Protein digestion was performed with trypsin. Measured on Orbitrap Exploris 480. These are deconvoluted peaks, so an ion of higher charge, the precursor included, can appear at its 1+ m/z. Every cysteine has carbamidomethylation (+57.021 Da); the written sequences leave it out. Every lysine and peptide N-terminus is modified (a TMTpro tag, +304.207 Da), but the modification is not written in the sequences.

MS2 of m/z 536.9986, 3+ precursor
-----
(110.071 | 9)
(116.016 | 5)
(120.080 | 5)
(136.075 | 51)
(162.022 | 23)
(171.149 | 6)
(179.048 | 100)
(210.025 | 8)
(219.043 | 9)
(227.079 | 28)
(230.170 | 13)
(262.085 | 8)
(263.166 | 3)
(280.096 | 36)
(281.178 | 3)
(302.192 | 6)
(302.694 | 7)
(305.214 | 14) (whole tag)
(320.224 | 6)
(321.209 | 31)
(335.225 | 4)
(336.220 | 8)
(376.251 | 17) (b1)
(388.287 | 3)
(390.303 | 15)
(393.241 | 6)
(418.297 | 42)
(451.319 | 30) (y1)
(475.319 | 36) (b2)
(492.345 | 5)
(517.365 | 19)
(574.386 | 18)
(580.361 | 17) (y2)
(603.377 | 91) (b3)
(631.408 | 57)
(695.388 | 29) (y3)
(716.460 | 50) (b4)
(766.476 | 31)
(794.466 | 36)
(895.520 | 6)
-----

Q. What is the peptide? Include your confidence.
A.
1) AVQIVVDEK [99%]

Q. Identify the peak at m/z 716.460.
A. The identity of the m/z 716.460 peak is b4: the first 4 residues (AVQI), charge 1+.

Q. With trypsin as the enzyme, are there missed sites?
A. The peptide contains none.

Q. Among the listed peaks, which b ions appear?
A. b1, b2, b3 and b4.